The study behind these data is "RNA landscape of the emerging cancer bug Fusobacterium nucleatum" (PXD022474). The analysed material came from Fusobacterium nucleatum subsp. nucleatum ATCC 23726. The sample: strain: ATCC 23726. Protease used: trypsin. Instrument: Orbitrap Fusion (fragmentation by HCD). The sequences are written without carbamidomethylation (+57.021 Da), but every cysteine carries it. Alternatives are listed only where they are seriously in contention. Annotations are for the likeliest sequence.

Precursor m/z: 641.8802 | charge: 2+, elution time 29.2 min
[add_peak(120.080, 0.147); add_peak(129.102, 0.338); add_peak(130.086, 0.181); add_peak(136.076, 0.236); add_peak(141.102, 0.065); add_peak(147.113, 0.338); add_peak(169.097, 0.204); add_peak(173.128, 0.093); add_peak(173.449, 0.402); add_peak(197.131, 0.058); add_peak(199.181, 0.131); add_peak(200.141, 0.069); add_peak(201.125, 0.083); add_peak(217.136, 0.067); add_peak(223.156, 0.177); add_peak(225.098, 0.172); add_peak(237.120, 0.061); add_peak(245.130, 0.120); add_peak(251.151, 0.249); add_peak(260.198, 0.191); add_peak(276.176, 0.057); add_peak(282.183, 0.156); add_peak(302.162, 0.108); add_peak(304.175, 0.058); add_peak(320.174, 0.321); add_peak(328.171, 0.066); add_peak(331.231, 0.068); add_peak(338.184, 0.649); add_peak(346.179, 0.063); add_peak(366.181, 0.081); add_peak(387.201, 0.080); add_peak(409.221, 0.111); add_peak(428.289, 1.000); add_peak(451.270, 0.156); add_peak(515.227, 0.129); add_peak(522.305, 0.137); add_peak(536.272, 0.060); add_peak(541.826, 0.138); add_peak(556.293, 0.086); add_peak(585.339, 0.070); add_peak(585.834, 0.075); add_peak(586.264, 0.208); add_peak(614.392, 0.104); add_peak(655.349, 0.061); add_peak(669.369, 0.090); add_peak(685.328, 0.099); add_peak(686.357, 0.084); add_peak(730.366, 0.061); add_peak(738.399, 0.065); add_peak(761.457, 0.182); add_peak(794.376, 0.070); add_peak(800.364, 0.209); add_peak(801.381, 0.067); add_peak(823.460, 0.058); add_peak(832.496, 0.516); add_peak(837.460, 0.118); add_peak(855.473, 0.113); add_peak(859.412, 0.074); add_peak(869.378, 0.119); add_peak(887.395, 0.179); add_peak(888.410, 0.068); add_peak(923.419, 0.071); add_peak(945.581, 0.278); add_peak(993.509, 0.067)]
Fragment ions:
147.113 y1 +K
260.198 y2 +I
331.231 y3 +A
428.289 y4 +P
614.392 y6 +SV
761.457 y7 +F
832.496 y8 +A
945.581 y9 +L
541.826 y10++ +H
585.339 y11++ +S
201.125 b2 +IS
338.184 b3 +H
451.270 b4 +L
522.305 b5 +A
669.369 b6 +F
855.473 b8 +SV
129.102 y1-H2O
130.086 y1-NH3
320.174 b3-H2O
738.399 b7-H2O
837.460 b8-H2O
173.128 a2
141.102 int. PA-CO
169.097 int. PA
197.131 int. VP
223.156 int. HL-CO
225.098 int. SH
251.151 int. HL
282.183 int. PAI
409.221 int. SHLA
120.080 immonium F
Match: ISHLAFSVPAIK
Confidence: almost certain
Lower-ranked matches: none found
Mods: none
Chemical formula: C61H99N15O15
Calculated monoisotopic mass: 1281.7445 Da
Share of listed intensity explained: 66%
Backbone bonds with an ion: 10 of 11
Source protein: Chorismate synthase (aroC, D5REH4)
Observed mass: 1281.746 Da